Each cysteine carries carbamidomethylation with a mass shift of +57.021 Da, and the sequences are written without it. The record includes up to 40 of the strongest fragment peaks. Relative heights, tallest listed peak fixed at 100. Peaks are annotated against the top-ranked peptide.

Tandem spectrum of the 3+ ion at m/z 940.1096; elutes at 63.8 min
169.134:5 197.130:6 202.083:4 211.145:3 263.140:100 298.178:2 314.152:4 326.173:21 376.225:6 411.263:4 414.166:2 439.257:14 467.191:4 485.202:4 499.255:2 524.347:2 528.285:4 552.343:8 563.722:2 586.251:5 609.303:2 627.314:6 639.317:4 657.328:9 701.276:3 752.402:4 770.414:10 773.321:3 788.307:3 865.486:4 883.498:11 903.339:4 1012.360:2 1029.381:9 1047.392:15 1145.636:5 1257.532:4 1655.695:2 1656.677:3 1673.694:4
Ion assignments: y2 +PF at 263.140; y3 +L at 376.225; y10 at 1145.636; b4 at 414.166; b5 +A at 485.202; b6 +T at 586.251; b7 +D at 701.276; b8 +S at 788.307; b9 +D at 903.339; b11 +GS at 1047.392; b13 +PL at 1257.532; b17 at 1673.694; b5-18 at 467.191; b11-18 at 1029.381; b17-18 at 1655.695; b17-17 at 1656.677; int PV-28 at 169.134; int PV at 197.130; int NS at 202.083; int PL at 211.145; int SPL at 298.178; int PVE at 326.173; int PVEI at 439.257; int PLSNS at 499.255; int PSFPV at 528.285; int PVEIL at 552.343; int PLSNSQ at 627.314; int PSFPVE at 657.328
Rank 1: DPNSATDSDGSPLSNSQPSFPVEILPF
Confidence in the match: 0.90
Modifications: none | Precursor mass error: +3.1 ppm | Cleavages seen: 11 of 26 | Species: Homo sapiens | Order not shown by the fragments: D1-S4, G10-S11, P12-L13, S14-Q17, P18-I24, P26-F27

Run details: The specimen is from Homo sapiens. Fragmented by HCD.